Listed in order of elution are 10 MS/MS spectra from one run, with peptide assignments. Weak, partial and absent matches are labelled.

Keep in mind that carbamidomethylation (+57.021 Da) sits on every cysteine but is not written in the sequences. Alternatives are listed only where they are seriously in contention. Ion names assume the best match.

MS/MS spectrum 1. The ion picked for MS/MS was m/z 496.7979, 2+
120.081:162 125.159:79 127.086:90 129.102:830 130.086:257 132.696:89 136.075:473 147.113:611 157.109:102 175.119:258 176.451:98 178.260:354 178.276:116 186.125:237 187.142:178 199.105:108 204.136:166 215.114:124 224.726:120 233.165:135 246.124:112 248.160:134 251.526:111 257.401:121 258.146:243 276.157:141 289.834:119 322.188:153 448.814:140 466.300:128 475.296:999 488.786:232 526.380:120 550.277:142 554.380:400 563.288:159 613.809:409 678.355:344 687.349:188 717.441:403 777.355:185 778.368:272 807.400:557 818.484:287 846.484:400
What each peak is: 147.11 [y1], 276.16 [y2], 554.38 [b4], 717.44 [b5], 846.48 [b6], 129.10 [y1-H2O], 130.09 [y1-NH3], 258.15 [y2-H2O], 818.48 [y6-H2O], 526.38 [a4], 136.08 [immonium Y]
Proposed sequence: RK(carb)LIYEK
P(correct): 0.85
Theoretical neutral mass: 991.5815 Da; Matched intensity: 38%; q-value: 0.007; Taxon: Mus musculus; Observed mass: 991.581 Da; Order not fixed by the main ion series: R1-I4

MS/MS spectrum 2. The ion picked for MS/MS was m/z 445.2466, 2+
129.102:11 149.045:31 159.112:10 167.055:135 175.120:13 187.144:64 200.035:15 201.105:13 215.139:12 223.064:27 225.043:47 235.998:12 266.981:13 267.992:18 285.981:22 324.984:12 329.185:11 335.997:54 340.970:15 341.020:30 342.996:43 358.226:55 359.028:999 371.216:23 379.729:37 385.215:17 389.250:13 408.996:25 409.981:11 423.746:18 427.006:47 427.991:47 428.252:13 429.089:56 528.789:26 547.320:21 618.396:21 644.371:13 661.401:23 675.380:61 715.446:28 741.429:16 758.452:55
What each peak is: 175.12 [y1], 389.25 [y3], 661.40 [y5], 758.45 [y6], 379.73 [y6^2], 644.37 [y5-NH3], 741.43 [y6-NH3], 371.22 [y6-NH3^2], 201.11 [a2]
Proposed sequence: MPTK(carb)TLR
P(correct): 0.40
Observed mass: 888.479 Da

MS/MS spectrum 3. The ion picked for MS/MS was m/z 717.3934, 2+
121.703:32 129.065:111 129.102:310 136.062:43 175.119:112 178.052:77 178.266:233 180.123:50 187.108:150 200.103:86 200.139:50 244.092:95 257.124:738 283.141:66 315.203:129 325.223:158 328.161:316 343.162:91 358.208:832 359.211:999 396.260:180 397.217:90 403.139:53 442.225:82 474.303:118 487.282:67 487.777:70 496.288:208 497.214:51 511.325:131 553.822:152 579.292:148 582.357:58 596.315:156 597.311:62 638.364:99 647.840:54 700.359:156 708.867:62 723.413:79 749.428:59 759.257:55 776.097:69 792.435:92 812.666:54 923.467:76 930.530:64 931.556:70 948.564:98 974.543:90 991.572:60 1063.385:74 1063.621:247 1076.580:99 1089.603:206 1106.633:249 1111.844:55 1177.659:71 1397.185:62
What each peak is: 187.11 [y2], 315.20 [y3], 511.33 [y5], 582.36 [y6], 1106.63 [y11], 553.82 [y11^2], 1177.66 [y12], 129.07 [b2], 257.12 [b3], 328.16 [b4], 596.32 [b6], 923.47 [b10], 396.26 [y4-H2O], 1089.60 [y11-NH3], 579.29 [b6-NH3], 325.22 [int. PVK], 397.22 [int. APK(carb)G]
Proposed sequence: GAQAPK(carb)GAQAPVKAP
P(correct): 0.90
Theoretical neutral mass: 1432.7787 Da; Matched intensity: 36%; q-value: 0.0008; Observed mass: 1432.772 Da; Order not fixed by the main ion series: G1-A2, P5-K6, G7-Q9, P11-V12, A14-P15

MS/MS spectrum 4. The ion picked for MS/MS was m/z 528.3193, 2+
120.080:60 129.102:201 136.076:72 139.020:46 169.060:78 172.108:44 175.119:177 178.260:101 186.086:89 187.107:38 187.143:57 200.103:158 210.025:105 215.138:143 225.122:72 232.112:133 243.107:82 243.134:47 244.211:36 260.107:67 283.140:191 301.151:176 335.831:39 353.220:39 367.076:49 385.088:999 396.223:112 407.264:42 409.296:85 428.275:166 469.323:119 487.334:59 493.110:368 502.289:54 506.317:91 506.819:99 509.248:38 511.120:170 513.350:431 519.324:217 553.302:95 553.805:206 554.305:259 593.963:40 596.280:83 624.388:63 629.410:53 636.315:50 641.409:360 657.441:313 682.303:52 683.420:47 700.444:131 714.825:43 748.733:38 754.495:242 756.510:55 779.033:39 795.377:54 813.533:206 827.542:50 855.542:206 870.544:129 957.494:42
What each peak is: 175.12 [y1], 629.41 [y5], 700.44 [y6], 813.53 [y7], 407.26 [y7^2], 870.54 [y8], 186.09 [b2], 243.11 [b3], 683.42 [y6-NH3], 169.06 [b2-NH3]
Proposed sequence: GQGIAK(carb)ALVR
P(correct): 0.70
Observed mass: 1054.624 Da

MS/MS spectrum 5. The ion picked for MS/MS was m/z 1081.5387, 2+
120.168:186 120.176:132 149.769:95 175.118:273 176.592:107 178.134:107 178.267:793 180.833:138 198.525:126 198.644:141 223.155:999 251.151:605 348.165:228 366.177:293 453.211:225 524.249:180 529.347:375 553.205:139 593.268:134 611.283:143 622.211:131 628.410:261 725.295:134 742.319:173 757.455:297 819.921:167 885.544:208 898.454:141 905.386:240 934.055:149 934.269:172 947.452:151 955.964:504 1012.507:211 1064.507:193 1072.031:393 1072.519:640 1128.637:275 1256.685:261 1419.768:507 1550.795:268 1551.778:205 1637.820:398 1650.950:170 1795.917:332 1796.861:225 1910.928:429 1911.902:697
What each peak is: 175.12 [y1], 529.35 [y5], 628.41 [y6], 757.46 [y7], 885.54 [y8], 1128.64 [y10], 1256.69 [y11], 1419.77 [y12], 1550.80 [y13], 1637.82 [y14], 1795.92 [y16], 898.45 [y16^2], 1910.93 [y17], 955.96 [y17^2], 1012.51 [y18^2], 251.15 [b2], 366.18 [b3], 453.21 [b4], 524.25 [b5], 611.28 [b6], 742.32 [b7], 905.39 [b8], 947.45 [y17-NH3^2], 348.17 [b3-H2O], 593.27 [b6-H2O], 223.16 [a2], 1072.03 [precursor-H2O^2], 1072.52 [precursor-NH3^2]
Proposed sequence: HIDSASMYQNEKEVGLAIR selected as M+1
P(correct): 0.99
Theoretical neutral mass: 2160.0634 Da; Matched intensity: 68%; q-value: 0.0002; Taxon: Mus musculus; Observed mass: 2161.063 Da (M+1 peak); Order not fixed by the main ion series: N10-E11, G15-I18

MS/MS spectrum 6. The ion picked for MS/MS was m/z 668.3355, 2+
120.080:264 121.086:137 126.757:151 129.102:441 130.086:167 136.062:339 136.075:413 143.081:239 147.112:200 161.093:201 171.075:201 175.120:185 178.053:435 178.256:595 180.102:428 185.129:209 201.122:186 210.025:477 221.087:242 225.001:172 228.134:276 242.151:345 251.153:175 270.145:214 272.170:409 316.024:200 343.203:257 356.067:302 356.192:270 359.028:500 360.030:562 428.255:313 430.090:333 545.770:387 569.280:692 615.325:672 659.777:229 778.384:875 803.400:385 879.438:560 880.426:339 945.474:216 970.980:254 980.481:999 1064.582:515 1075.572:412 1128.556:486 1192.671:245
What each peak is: 175.12 [y1], 272.17 [y2], 343.20 [y3], 615.33 [y6], 980.48 [y9], 228.13 [b2], 356.19 [b3], 778.38 [b7], 879.44 [b8], 545.77 [y10-H2O^2], 136.08 [immonium Y]
Proposed sequence: (carb)-ALQTTYGTNAPR
P(correct): 0.85
Theoretical neutral mass: 1334.6579 Da; Matched intensity: 31%; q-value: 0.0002; Taxon: Mus musculus; Observed mass: 1334.656 Da; Order not fixed by the main ion series: A1-L2, T4-Y6

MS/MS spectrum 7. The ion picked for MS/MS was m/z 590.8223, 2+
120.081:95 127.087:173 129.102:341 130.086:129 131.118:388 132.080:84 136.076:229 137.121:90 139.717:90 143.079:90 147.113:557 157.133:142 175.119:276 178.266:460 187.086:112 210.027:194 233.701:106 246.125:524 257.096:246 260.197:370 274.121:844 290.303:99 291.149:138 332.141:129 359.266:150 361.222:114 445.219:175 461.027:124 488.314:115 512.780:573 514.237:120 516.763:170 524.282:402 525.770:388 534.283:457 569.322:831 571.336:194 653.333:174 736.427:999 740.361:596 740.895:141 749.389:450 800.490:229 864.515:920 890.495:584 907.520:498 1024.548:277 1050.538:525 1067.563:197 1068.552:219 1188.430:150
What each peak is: 147.11 [y1], 260.20 [y2], 359.27 [y3], 488.31 [y4], 736.43 [y6], 907.52 [y7], 1067.56 [y8], 534.28 [y8^2], 274.12 [b2], 445.22 [b3], 129.10 [y1-H2O], 130.09 [y1-NH3], 571.34 [y5-H2O], 890.50 [y7-NH3], 1050.54 [y8-NH3], 525.77 [y8-NH3^2], 246.13 [a2], 332.14 [int. CK(carb)], 120.08 [immonium F]
Proposed sequence: ICK(carb)FTEVLK
P(correct): 0.90
Theoretical neutral mass: 1179.6322 Da; Matched intensity: 46%; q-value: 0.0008; Observed mass: 1179.630 Da; Order not fixed by the main ion series: F4-T5

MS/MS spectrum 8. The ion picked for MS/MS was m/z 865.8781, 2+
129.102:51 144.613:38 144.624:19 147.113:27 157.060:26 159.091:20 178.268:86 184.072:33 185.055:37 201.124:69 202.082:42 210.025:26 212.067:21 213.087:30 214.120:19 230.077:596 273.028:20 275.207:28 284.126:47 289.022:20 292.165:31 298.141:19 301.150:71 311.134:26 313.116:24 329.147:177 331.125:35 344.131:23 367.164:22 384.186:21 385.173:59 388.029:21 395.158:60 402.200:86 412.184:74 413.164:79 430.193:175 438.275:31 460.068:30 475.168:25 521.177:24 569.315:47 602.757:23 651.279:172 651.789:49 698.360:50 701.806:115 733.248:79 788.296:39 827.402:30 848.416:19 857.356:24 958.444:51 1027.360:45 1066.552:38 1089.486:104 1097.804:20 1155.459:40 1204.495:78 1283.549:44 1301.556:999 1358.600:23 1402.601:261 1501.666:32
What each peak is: 147.11 [y1], 275.21 [y2], 438.28 [y3], 569.32 [y4], 698.36 [y5], 827.40 [y6], 958.44 [y7], 1089.49 [y8], 1204.50 [y9], 602.76 [y9^2], 1301.56 [y10], 651.28 [y10^2], 1402.60 [y11], 701.81 [y11^2], 1501.67 [y12], 230.08 [b2], 329.15 [b3], 430.19 [b4], 129.10 [y1-H2O], 1283.55 [y10-H2O], 212.07 [b2-H2O], 311.13 [b3-H2O], 412.18 [b4-H2O], 413.16 [b4-NH3], 202.08 [a2], 301.15 [a3], 402.20 [a4], 857.36 [precursor-NH3^2], 201.12 [int. VT], 213.09 [int. PD], 292.17 [int. YK], 344.13 [int. PDM], 475.17 [int. PDMM], 521.18 [int. MMEE], 733.25 [int. PDMMEE]
Proposed sequence: NN(deam)VTPDMMEEMYKK
P(correct): 0.75
Other candidates: N(deam)NVTPDMMEEMYKK (confidence 0.25)
Localization is not certain.
Taxon: Mus musculus; Observed mass: 1729.742 Da

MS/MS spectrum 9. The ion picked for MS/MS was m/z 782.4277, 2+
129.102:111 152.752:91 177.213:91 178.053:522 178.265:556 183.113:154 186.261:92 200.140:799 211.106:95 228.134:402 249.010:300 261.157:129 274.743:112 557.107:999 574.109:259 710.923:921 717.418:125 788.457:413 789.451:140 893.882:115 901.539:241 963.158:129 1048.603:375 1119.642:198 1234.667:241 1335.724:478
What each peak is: 717.42 [y6], 788.46 [y7], 901.54 [y8], 1048.60 [y9], 1119.64 [y10], 1234.67 [y11], 1335.72 [y12], 228.13 [b2], 129.10 [y1-H2O], 211.11 [b2-NH3], 200.14 [a2]
Proposed sequence: NLTDAFLAEIEKAK selected as M+1
P(correct): 0.99
Theoretical neutral mass: 1561.8352 Da; Matched intensity: 43%; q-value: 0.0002; Observed mass: 1562.841 Da (M+1 peak); Order not fixed by the main ion series: N1-L2, E9-K14

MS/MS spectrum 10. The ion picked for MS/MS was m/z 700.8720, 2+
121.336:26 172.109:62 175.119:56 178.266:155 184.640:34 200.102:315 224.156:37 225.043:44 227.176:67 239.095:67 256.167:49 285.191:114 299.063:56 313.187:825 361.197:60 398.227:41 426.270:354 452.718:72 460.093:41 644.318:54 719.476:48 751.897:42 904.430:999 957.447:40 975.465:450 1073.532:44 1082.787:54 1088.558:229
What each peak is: 175.12 [y1], 361.20 [y2], 644.32 [y5], 904.43 [y7], 452.72 [y7^2], 975.47 [y8], 1088.56 [y9], 200.10 [b2], 313.19 [b3], 426.27 [b4], 957.45 [y8-H2O], 172.11 [a2], 285.19 [a3], 227.18 [int. IL]
Proposed sequence: (carb)-GVILAPYGPEWR
P(correct): 0.90
Theoretical neutral mass: 1399.7248 Da; Matched intensity: 83%; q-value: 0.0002; Taxon: Mus musculus; Observed mass: 1399.729 Da; Order not fixed by the main ion series: G1-V2, P6-Y7, G8-E10

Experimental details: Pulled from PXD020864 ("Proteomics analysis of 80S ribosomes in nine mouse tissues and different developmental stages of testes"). The sample was obtained from Mus musculus. Sample details: material: liver; time: adult; extract: 80S ribosome (monosome) proteins. Proteolysis: trypsin. For these measurements the instrument was Orbitrap Fusion Lumos and fragmentation was done by HCD.